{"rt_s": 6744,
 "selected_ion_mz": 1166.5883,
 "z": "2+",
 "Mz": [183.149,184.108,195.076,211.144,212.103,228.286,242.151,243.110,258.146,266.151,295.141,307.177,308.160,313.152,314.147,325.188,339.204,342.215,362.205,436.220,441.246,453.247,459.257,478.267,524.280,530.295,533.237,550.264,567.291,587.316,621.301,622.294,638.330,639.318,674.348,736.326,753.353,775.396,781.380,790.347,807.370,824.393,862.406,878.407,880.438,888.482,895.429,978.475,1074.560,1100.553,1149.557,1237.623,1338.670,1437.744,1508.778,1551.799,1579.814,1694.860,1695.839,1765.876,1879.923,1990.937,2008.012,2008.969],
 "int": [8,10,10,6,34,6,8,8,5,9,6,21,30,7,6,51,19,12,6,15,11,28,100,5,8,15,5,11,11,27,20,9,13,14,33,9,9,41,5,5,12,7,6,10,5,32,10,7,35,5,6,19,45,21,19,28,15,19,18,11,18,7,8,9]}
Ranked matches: {"NPLQNADAAVTYWLTSGAPSQK": "confident, 99%"}
Modifications: none | Mass error: +5.4 ppm | Matched intensity: 82% | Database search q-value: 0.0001 | Neutral mass: 2331.162 Da | Residues whose order the peaks leave open: N1-P2, S20-K22
Annotation: 362.205 = y3 +SQK | 459.257 = y4 +P | 530.295 = y5 +A | 587.316 = y6 +G | 674.348 = y7 +S | 775.396 = y8 +T | 888.482 = y9 +L | 1074.560 = y10 +W | 1237.623 = y11 +Y | 1338.670 = y12 +T | 1437.744 = y13 +V | 1508.778 = y14 +A | 1579.814 = y15 +A | 1765.876 = y17 +AD | 1879.923 = y18 +N | 212.103 = b2 +NP | 325.188 = b3 +L | 453.247 = b4 +Q | 567.291 = b5 +N | 638.330 = b6 +A | 753.353 = b7 +D | 824.393 = b8 +A | 895.429 = b9 +A | 258.146 = y2-NH3 | 441.246 = y4-H2O | 1100.553 = y21-H2O++ | 195.076 = b2-NH3 | 307.177 = b3-H2O | 308.160 = b3-NH3 | 436.220 = b4-NH3 | 550.264 = b5-NH3 | 621.301 = b6-NH3 | 736.326 = b7-NH3 | 807.370 = b8-NH3 | 878.407 = b9-NH3 | 184.108 = a2 | 183.149 = int(PL-CO) | 211.144 = int(PL) | 242.151 = int(LQ) | 243.110 = int(QN) | 295.141 = int(PSQ-H2O) | 313.152 = int(PSQ) | 314.147 = int(QNA) | 339.204 = int(PLQ) | 524.280 = int(PLQNA)

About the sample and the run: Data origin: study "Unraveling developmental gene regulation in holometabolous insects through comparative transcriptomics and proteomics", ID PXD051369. Derived from Bombyx mori. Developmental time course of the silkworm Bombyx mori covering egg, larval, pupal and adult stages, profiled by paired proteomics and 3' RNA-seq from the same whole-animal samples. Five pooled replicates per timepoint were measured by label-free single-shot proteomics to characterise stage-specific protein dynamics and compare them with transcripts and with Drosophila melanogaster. Sample conditions: material: whole animal; time: egg, freshly laid (white); stage: egg. Proteolysis was carried out with trypsin. Acquired on Orbitrap Exploris 480 with HCD.